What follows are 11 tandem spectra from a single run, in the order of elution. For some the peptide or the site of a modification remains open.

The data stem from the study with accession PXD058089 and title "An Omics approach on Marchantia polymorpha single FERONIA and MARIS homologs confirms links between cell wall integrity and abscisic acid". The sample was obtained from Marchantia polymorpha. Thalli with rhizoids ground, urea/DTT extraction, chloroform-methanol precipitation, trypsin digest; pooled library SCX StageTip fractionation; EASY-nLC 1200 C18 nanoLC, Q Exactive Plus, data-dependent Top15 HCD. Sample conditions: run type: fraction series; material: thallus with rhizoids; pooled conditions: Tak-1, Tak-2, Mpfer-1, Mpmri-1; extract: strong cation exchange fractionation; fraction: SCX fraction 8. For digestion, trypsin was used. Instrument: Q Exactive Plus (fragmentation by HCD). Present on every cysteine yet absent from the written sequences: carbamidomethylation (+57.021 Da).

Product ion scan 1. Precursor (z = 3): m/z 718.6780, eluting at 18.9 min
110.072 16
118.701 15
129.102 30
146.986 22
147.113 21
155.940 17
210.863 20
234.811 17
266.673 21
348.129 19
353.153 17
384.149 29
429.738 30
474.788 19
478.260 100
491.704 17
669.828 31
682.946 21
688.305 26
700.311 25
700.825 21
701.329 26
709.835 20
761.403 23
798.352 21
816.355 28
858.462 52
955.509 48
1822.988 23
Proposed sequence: QSHTAYQPNGN[Deamidated]PPPSSTNKK [50%] / QSHTAYQPN[Deamidated]GNPPPSSTNKK [40%]
Precursor neutral mass: 2153.012 Da
Explained peaks for the leading candidate:
m/z 110.07: imm H
m/z 129.10: y1-H2O
m/z 147.11: y1
m/z 353.15: b3
m/z 384.15: int PNGN[Deamidated]
m/z 429.74: y8 2+
m/z 478.26: y9 2+
m/z 669.83: y13 2+
m/z 688.31: b6
m/z 761.40: y7
m/z 798.35: b7-H2O
m/z 816.36: b7
m/z 858.46: y8
m/z 955.51: y9

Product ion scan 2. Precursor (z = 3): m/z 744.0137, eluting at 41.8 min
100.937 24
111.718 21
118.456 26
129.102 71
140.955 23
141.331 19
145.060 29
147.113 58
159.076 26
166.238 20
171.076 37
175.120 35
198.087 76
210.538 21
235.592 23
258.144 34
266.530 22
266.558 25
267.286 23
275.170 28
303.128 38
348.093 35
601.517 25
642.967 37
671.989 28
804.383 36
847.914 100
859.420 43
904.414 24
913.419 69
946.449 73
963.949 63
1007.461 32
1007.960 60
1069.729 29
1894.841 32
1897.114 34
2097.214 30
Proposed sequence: GSASTMSDVNHDSHLTSNIQK selected as M+1 [90%]
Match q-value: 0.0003
Precursor neutral mass: 2229.019 Da (M+1 peak)
Explained peaks:
m/z 129.10: y1-H2O
m/z 145.06: b2
m/z 147.11: y1
m/z 159.08: int SA
m/z 198.09: b3-H2O
m/z 258.14: y2-NH3
m/z 275.17: y2
m/z 303.13: b4
m/z 804.38: y14 2+
m/z 847.91: y15 2+
m/z 904.41: y16-H2O 2+
m/z 913.42: y16 2+
m/z 963.95: y17 2+
m/z 1007.46: y18 2+
m/z 1007.96: y18 2+ M+1

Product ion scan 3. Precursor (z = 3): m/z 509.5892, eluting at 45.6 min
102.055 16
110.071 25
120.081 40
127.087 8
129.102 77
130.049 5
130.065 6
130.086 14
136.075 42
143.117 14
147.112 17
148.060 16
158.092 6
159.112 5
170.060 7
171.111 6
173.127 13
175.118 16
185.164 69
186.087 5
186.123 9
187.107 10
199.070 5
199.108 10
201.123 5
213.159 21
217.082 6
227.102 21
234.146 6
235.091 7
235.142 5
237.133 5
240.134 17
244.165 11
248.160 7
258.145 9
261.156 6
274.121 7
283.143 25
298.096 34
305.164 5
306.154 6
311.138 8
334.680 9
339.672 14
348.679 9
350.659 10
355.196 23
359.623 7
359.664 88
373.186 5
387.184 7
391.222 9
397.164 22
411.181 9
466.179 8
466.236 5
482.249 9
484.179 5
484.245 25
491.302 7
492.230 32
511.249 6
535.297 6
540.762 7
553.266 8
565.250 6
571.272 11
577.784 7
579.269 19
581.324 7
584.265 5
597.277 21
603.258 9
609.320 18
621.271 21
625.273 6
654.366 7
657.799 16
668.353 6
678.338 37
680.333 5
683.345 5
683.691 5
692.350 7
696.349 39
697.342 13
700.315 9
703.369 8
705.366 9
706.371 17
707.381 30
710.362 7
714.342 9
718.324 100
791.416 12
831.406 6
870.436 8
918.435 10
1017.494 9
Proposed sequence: VICHVSLPEKESE [99%]
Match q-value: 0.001
Precursor neutral mass: 1525.746 Da
Explained peaks:
m/z 102.06: imm E
m/z 110.07: imm H
m/z 130.05: y1-H2O
m/z 148.06: y1
m/z 159.11: int VS-CO
m/z 173.13: int SL-CO
m/z 185.16: a2
m/z 187.11: int VS
m/z 199.11: int PE-CO
m/z 201.12: int SL
m/z 213.16: b2
m/z 217.08: y2-H2O
m/z 227.10: int PE
m/z 235.09: y2
m/z 237.13: int HV
m/z 240.13: int EK-H2O
m/z 258.15: int EK
m/z 274.12: int IC
m/z 298.10: int CH
m/z 305.16: b5 2+
m/z 311.14: y5 2+
m/z 339.67: b6-H2O 2+
m/z 348.68: b6 2+
m/z 350.66: y6-H2O 2+
m/z 355.20: int PEK
m/z 359.66: y6 2+
m/z 373.19: b3
m/z 387.18: int EKE
m/z 397.16: int CHV
m/z 411.18: int ICH
m/z 492.23: y4
m/z 571.27: int PEKES
m/z 577.78: y10 2+
m/z 581.32: a5
m/z 603.26: y5-H2O
m/z 609.32: b5
m/z 621.27: y5
m/z 657.80: y11 2+
m/z 668.35: a6
m/z 678.34: b6-H2O
m/z 696.35: b6
m/z 700.32: y6-H2O
m/z 714.34: y12 2+
m/z 718.32: y6
m/z 791.42: b7-H2O
m/z 831.41: y7
m/z 918.44: y8
m/z 1017.49: y9

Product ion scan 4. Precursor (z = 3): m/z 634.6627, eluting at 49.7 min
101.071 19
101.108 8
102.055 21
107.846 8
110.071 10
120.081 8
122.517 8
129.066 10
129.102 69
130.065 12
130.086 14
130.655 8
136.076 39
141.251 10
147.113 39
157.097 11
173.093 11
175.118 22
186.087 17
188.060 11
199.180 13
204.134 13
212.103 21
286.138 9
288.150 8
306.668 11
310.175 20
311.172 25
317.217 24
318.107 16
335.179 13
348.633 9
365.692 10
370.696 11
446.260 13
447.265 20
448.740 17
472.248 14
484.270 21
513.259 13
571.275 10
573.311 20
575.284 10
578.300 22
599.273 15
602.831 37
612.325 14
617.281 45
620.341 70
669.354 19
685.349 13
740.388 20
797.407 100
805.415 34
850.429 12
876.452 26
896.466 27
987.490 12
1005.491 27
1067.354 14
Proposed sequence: RMPVQGAGVEAGQPNVYK selected as M+1 [99%]
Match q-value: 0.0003
Precursor neutral mass: 1900.966 Da (M+1 peak)
Explained peaks:
m/z 101.07: imm Q
m/z 101.11: imm K
m/z 102.06: imm E
m/z 129.07: int GA
m/z 129.10: y1-H2O
m/z 130.09: y1-NH3
m/z 136.08: imm Y
m/z 147.11: y1
m/z 157.10: int GV
m/z 186.09: int QG
m/z 212.10: int PN
m/z 286.14: int GVE
m/z 288.15: b2
m/z 306.67: b5 2+
m/z 310.18: y2
m/z 311.17: int PNV
m/z 335.18: b6 2+
m/z 370.70: b7 2+
m/z 448.74: b9 2+
m/z 484.27: b4
m/z 513.26: b10 2+
m/z 612.33: b5
m/z 620.34: y5
m/z 669.35: b6
m/z 740.39: b7
m/z 797.41: b8
m/z 805.42: y7
m/z 876.45: y8
m/z 896.47: b9
m/z 987.49: y9-H2O
m/z 1005.49: y9

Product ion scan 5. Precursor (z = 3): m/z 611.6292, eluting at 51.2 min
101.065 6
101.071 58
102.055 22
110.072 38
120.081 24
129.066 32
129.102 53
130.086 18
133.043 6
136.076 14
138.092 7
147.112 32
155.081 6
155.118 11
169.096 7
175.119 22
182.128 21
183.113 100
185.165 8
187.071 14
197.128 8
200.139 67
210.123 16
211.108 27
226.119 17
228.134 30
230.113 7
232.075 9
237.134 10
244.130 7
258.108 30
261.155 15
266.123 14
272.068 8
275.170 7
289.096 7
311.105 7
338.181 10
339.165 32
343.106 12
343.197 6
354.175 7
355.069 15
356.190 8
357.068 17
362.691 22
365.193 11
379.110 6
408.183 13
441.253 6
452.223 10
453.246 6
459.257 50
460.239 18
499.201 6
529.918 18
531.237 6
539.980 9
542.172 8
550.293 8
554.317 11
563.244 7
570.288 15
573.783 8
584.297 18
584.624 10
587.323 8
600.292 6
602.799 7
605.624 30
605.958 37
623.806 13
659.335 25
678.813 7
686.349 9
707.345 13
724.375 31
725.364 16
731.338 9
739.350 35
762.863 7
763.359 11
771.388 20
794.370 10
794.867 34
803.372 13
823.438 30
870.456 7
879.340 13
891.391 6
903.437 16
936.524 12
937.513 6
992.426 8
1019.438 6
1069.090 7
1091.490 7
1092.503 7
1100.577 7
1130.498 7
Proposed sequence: QVQCAM[Dioxidation]FIVHQPTNK [90%]
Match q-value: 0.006
Precursor neutral mass: 1831.866 Da
Explained peaks:
m/z 101.07: a1
m/z 110.07: imm H
m/z 120.08: imm F
m/z 129.10: y1-H2O
m/z 130.09: y1-NH3
m/z 133.04: imm C(cam)
m/z 147.11: y1
m/z 200.14: a2
m/z 210.12: b2-H2O
m/z 211.11: b2-NH3
m/z 226.12: int QP
m/z 228.13: b2
m/z 232.08: int CA
m/z 237.13: int VH
m/z 244.13: y2-NH3
m/z 261.16: y2
m/z 266.12: int HQ
m/z 289.10: int QC
m/z 311.11: int M[Dioxidation]F
m/z 338.18: b3-H2O
m/z 339.17: b3-NH3
m/z 354.18: y6-NH3 2+
m/z 356.19: b3
m/z 362.69: y6 2+
m/z 365.19: int VHQ
m/z 459.26: y4
m/z 499.20: b4-NH3
m/z 542.17: int CAM[Dioxidation]F
m/z 570.29: y5-NH3
m/z 587.32: y5
m/z 605.62: precursor-H2O 3+
m/z 605.96: precursor-NH3 3+
m/z 623.81: y10 2+
m/z 659.34: y11 2+
m/z 678.81: b11-H2O 2+
m/z 707.35: y6-NH3
m/z 724.38: y6
m/z 739.35: y12 2+
m/z 794.37: y13-H2O 2+
m/z 794.87: y13-NH3 2+
m/z 803.37: y13 2+
m/z 823.44: y7
m/z 879.34: b7-H2O
m/z 936.52: y8
m/z 992.43: b8-H2O
m/z 1091.49: b9-H2O

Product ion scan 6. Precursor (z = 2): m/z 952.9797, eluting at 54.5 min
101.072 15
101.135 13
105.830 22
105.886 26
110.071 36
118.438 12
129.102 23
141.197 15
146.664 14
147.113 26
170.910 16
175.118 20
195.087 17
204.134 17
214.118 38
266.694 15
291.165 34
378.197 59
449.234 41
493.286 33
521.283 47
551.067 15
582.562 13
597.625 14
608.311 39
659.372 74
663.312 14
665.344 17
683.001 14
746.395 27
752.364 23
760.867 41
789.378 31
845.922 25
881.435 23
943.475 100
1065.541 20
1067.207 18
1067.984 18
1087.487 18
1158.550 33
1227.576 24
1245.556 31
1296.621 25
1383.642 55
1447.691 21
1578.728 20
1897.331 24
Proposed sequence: AAALGHSGSSTFASPLASSGK selected as M+1 [99%]
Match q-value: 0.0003
Precursor neutral mass: 1903.945 Da (M+1 peak)
Explained peaks:
m/z 110.07: imm H
m/z 129.10: y1-H2O
m/z 147.11: y1
m/z 195.09: int GH
m/z 204.13: y2
m/z 214.12: b3
m/z 291.17: y3
m/z 378.20: y4
m/z 449.23: y5
m/z 493.29: a6
m/z 521.28: b6
m/z 608.31: b7
m/z 659.37: y7
m/z 665.34: b8
m/z 746.40: y8
m/z 752.36: b9
m/z 760.87: y16 2+
m/z 789.38: y17 2+
m/z 845.92: y18 2+
m/z 881.44: y19 2+
m/z 943.48: precursor-H2O 2+
m/z 1065.54: y11
m/z 1158.55: b13
m/z 1227.58: b14-H2O
m/z 1296.62: y14

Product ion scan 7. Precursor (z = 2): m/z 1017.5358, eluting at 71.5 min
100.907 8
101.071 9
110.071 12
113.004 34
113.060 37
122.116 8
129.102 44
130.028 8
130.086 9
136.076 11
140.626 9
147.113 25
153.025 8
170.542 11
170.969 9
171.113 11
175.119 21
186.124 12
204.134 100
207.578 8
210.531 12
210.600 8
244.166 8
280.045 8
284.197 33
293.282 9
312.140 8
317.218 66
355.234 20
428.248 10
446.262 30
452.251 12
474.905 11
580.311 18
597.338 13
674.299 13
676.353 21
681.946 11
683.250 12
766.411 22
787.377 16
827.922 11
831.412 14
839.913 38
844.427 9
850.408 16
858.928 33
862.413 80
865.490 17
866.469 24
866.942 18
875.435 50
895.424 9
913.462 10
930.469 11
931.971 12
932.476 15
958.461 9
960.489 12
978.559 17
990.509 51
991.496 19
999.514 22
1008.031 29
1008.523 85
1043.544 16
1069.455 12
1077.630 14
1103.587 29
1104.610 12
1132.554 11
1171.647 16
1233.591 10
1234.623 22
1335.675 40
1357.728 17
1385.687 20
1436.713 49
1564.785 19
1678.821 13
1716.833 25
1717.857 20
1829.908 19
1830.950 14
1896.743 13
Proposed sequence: LGIANQTTMLKGETEEIGK selected as M+1 [99%]
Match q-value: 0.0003
Precursor neutral mass: 2033.057 Da (M+1 peak)
Explained peaks:
m/z 101.07: imm Q
m/z 129.10: y1-H2O
m/z 130.09: y1-NH3
m/z 147.11: y1
m/z 171.11: b2
m/z 186.12: y2-H2O
m/z 204.13: y2
m/z 284.20: b3
m/z 317.22: y3
m/z 355.23: b4
m/z 428.25: y4-H2O
m/z 446.26: y4
m/z 452.25: b5-NH3
m/z 580.31: b6-NH3
m/z 597.34: b6
m/z 676.35: y6
m/z 787.38: y7-H2O
m/z 831.41: y15-NH3 2+
m/z 839.91: y15 2+
m/z 850.41: b16-NH3 2+
m/z 858.93: b16 2+
m/z 862.41: y8
m/z 875.44: y16 2+
m/z 913.46: b9-NH3
m/z 930.47: b9
m/z 931.97: y17 2+
m/z 932.48: y17 2+ M+1
m/z 960.49: y18 2+
m/z 990.51: y9
m/z 1008.03: precursor-H2O 2+
m/z 1008.52: precursor-NH3 2+
m/z 1043.54: b10
m/z 1103.59: y10
m/z 1171.65: b11
m/z 1234.62: y11
m/z 1335.68: y12
m/z 1357.73: b13
m/z 1436.71: y13
m/z 1564.79: y14
m/z 1678.82: y15
m/z 1716.83: b16
m/z 1829.91: b17

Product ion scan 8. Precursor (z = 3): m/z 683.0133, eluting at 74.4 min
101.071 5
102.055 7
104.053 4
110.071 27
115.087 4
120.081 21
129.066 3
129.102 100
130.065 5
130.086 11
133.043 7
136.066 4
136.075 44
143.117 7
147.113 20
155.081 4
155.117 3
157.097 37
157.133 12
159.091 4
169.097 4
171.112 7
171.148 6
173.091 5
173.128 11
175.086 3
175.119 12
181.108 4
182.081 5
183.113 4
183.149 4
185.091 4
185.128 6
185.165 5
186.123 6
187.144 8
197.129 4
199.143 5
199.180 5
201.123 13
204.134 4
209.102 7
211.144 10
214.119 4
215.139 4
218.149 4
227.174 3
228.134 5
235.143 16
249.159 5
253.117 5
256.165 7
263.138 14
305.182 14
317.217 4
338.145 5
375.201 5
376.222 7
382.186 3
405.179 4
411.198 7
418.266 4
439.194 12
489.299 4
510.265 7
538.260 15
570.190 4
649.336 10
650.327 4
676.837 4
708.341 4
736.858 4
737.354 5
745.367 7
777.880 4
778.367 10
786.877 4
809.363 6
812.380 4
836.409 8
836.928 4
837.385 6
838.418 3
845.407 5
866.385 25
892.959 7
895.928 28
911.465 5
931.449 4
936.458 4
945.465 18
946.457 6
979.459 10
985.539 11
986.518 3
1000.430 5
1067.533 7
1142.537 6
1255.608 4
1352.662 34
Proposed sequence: GVVTEAHPLYLGCCALSAK selected as M+1 [99%]
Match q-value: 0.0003
Precursor neutral mass: 2046.018 Da (M+1 peak)
Explained peaks:
m/z 102.06: imm E
m/z 110.07: imm H
m/z 129.10: a2
m/z 130.09: y1-NH3
m/z 133.04: imm C(cam)
m/z 136.08: imm Y
m/z 143.12: int LG-CO
m/z 147.11: y1
m/z 157.10: b2
m/z 157.13: int AL-CO
m/z 171.11: int LG
m/z 171.15: int VV-CO
m/z 181.11: int AH-CO
m/z 183.15: int PL-CO
m/z 185.13: int AL
m/z 199.14: int VV
m/z 201.12: y2-NH3
m/z 209.10: int AH
m/z 211.14: int PL
m/z 218.15: y2
m/z 256.17: b3
m/z 305.18: y3
m/z 338.15: int EAH
m/z 405.18: y7 2+
m/z 418.27: y4
m/z 439.19: int TEAH
m/z 489.30: y5
m/z 649.34: y6
m/z 676.84: y12 2+
m/z 736.86: y13-NH3 2+
m/z 737.35: y13-NH3 2+ M+1
m/z 745.37: y13 2+
m/z 809.36: y7
m/z 836.41: y15-H2O 2+
m/z 845.41: y15 2+
m/z 866.39: y8
m/z 895.93: y16 2+
m/z 936.46: y17-H2O 2+
m/z 945.47: y17 2+
m/z 979.46: y9
m/z 1067.53: b10
m/z 1142.54: y10
m/z 1255.61: y11
m/z 1352.66: y12

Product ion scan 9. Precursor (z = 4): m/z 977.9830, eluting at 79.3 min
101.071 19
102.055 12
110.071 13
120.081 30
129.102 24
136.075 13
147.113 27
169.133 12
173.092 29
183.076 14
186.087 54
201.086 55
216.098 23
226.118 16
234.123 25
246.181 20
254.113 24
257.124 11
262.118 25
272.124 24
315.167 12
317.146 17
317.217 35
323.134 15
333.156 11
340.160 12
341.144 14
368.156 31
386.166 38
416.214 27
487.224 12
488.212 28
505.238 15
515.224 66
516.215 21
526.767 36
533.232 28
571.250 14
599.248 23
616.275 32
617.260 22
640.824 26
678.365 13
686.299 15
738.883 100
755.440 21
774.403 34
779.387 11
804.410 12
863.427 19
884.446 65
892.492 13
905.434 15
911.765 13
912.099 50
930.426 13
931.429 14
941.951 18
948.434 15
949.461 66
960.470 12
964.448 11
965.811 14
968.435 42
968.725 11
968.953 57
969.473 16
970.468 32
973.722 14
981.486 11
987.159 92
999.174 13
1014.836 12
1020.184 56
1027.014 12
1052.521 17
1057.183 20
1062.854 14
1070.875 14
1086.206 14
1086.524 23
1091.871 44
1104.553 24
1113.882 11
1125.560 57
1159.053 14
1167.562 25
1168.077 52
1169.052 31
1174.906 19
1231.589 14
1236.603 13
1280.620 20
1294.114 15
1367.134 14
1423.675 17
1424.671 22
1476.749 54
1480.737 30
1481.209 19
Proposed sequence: EAANFTSQVIIM[Oxidation]NHPGQIGN[Deamidated]GYAPVLDCHTSHIAVK selected as M+2 [90%]
Precursor neutral mass: 3907.903 Da (M+2 peak)
Explained peaks:
m/z 101.07: imm Q
m/z 102.06: a1
m/z 110.07: imm H
m/z 120.08: imm F
m/z 129.10: y1-H2O
m/z 136.08: imm Y
m/z 147.11: y1
m/z 173.09: a2
m/z 183.08: b2-H2O
m/z 186.09: int AN
m/z 201.09: b2
m/z 216.10: int SQ
m/z 234.12: int NF-CO
m/z 246.18: y2
m/z 254.11: b3-H2O
m/z 257.12: int AAN
m/z 262.12: int NF
m/z 272.12: b3
m/z 315.17: int SQV
m/z 317.15: int TSQ
m/z 317.22: y3
m/z 333.16: int ANF
m/z 368.16: b4-H2O
m/z 386.17: b4
m/z 416.21: int TSQV
m/z 505.24: a5
m/z 515.22: b5-H2O
m/z 516.22: b5-NH3
m/z 526.77: y9 2+
m/z 533.23: b5
m/z 616.28: b6-H2O
m/z 617.26: b6-NH3
m/z 640.82: y11 2+
m/z 738.88: y13 2+
m/z 755.44: y7
m/z 774.40: y14 2+
m/z 884.45: y16 2+
m/z 892.49: y8
m/z 911.77: y25 3+
m/z 912.10: y25 3+ M+1
m/z 930.43: b9-H2O
m/z 931.43: b9-NH3
m/z 941.95: y17 2+
m/z 948.43: b9
m/z 949.46: y26 3+
m/z 970.47: y18 2+
m/z 987.16: y27 3+
m/z 1020.18: y28 3+
m/z 1027.01: y19 2+
m/z 1052.52: y9
m/z 1062.85: y29 3+
m/z 1091.87: y30 3+
m/z 1125.56: y31 3+
m/z 1159.05: y22-H2O 2+
m/z 1167.56: y10
m/z 1168.08: y22 2+
m/z 1236.60: y23 2+
m/z 1280.62: y11
m/z 1367.13: y25 2+
m/z 1423.68: y26 2+
m/z 1476.75: y13

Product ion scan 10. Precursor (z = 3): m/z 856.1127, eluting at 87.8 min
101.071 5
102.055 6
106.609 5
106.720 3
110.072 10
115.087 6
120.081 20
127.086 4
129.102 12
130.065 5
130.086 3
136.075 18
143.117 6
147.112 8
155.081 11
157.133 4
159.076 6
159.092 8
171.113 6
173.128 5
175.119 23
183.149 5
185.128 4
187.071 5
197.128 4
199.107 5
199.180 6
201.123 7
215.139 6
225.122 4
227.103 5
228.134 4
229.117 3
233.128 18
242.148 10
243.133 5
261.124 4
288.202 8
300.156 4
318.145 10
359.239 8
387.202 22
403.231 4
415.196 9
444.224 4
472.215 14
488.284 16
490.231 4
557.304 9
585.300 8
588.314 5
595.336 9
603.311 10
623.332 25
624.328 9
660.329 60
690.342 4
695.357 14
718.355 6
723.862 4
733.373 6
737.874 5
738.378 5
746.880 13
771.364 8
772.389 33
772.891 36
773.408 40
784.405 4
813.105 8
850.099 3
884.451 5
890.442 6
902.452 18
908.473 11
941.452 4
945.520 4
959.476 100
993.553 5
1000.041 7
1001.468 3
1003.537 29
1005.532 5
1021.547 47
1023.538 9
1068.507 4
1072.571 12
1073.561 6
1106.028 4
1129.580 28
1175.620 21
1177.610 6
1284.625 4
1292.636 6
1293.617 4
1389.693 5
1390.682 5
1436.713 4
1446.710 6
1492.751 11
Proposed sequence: AGILMHPTSLPGPYGIGELGDEALR selected as M+2 [99%]
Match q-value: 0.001
Precursor neutral mass: 2565.316 Da (M+2 peak)
Explained peaks:
m/z 101.07: a2
m/z 102.06: imm E
m/z 110.07: imm H
m/z 127.09: int PG-CO
m/z 136.08: imm Y
m/z 143.12: int GI-CO
m/z 155.08: int PG
m/z 157.13: int AL-CO
m/z 159.08: int GE-CO
m/z 171.11: int GI
m/z 173.13: int SL-CO
m/z 175.12: y1
m/z 185.13: int AL
m/z 187.07: int GE
m/z 199.11: int PT
m/z 201.12: int SL
m/z 215.14: int EL-CO
m/z 225.12: int EL-H2O
m/z 228.13: int GIG
m/z 233.13: int PY-CO
m/z 242.15: b3
m/z 243.13: int EL
m/z 261.12: int PY
m/z 288.20: y2
m/z 300.16: int IGE
m/z 318.15: int GPY
m/z 359.24: y3
m/z 415.20: int PGPY
m/z 472.22: int PGPYG
m/z 488.28: y4
m/z 585.30: y5-H2O
m/z 588.31: b12 2+
m/z 595.34: a6
m/z 603.31: y5
m/z 623.33: b6
m/z 660.33: y6
m/z 695.36: y13 2+
m/z 723.86: y14 2+
m/z 737.87: b15-H2O 2+
m/z 738.38: b15-H2O 2+ M+1
m/z 746.88: b15 2+
m/z 772.39: y15 2+
m/z 772.89: y15 2+ M+1
m/z 773.41: y7
m/z 884.45: y8-H2O
m/z 890.44: b9-H2O
m/z 902.45: y8
m/z 908.47: b9
m/z 959.48: y9
m/z 993.55: a10
m/z 1003.54: b10-H2O
m/z 1021.55: b10
m/z 1072.57: y10
m/z 1129.58: y11
m/z 1175.62: b12
m/z 1292.64: y12
m/z 1389.69: y13
m/z 1446.71: y14
m/z 1492.75: b15

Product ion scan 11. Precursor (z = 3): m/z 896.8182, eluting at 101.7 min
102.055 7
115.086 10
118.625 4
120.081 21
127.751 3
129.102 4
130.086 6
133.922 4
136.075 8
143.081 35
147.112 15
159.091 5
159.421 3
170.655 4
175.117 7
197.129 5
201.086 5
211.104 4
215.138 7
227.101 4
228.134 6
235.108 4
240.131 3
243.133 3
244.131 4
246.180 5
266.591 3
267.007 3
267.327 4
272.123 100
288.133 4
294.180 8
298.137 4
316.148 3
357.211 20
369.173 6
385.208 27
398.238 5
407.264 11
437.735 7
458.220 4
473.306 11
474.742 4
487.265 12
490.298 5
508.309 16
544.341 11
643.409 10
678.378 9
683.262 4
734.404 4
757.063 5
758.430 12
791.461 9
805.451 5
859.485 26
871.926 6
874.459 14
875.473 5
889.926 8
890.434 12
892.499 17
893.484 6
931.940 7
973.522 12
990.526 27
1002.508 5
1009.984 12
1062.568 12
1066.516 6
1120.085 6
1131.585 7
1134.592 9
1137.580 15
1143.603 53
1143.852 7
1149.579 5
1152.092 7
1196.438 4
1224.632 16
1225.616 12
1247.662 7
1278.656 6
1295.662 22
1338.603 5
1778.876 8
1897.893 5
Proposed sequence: AAEIPPVLTP[Oxidation]EASVASFMTDVANLVK selected as M+2 [90%]
Precursor neutral mass: 2687.433 Da (M+2 peak)
Explained peaks:
m/z 102.06: imm E
m/z 115.09: a2
m/z 120.08: imm F
m/z 129.10: y1-H2O
m/z 130.09: y1-NH3
m/z 143.08: b2
m/z 147.11: y1
m/z 197.13: int PV
m/z 201.09: int AE
m/z 215.14: int LT
m/z 228.13: int NL
m/z 235.11: int SF
m/z 243.13: int EI
m/z 244.13: a3
m/z 246.18: y2
m/z 272.12: b3
m/z 294.18: int PPV
m/z 298.14: int TDV-H2O
m/z 316.15: int TDV
m/z 357.21: a4
m/z 385.21: b4
m/z 398.24: int VANL
m/z 407.26: int IPPV
m/z 473.31: y4
m/z 508.31: int PPVLT
m/z 544.34: y5
m/z 643.41: y6
m/z 678.38: b7
m/z 758.43: y7
m/z 791.46: b8
m/z 859.49: y8
m/z 892.50: b9
m/z 990.53: y9
m/z 1134.59: b11
m/z 1137.58: y10
m/z 1224.63: y11
m/z 1295.66: y12